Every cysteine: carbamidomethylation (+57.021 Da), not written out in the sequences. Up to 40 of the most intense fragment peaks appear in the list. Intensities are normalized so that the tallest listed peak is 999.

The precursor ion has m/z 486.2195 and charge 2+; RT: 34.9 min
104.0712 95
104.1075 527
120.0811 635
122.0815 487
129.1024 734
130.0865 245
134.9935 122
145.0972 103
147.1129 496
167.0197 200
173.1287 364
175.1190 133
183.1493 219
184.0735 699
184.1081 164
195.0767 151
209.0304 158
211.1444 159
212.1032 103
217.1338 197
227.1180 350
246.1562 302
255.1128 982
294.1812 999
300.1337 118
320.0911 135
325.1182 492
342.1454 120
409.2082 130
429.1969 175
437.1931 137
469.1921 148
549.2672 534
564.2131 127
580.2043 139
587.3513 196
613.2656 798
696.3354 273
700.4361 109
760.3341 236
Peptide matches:
- NPFGM[+15.9949]DFK	99%
Mods: oxidation on M5; Theoretical neutral mass: 970.4219 Da; Precursor mass error: +2.7 ppm; Intensity explained: 48%; Bonds covered: 6 of 7; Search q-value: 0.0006; Stretches of unproven order: G4-M5
Explained peaks: 147.1129 is y(1) | 294.1812 is y(2) | 409.2082 is y(3) | 613.2656 is y(5) | 760.3341 is y(6) | 429.1969 is y(7)^2 | 212.1032 is b(2) | 129.1024 is y(1)-18 | 130.0865 is y(1)-17 | 549.2672 is y(5)-64 | 696.3354 is y(6)-64 | 195.0767 is b(2)-17 | 342.1454 is b(3)-17 | 184.1081 is a(2) | 320.0911 is int. GM[+15.9949]D | 564.2131 is int. PFGM[+15.9949]D | 120.0811 is F immonium

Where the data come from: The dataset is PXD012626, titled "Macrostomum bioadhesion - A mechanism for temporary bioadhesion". Sample species: Macrostomum lignano. The sample: strain: DV1. The proteins had been digested by trypsin. Mass spectrometer Q Exactive, fragmentation HCD.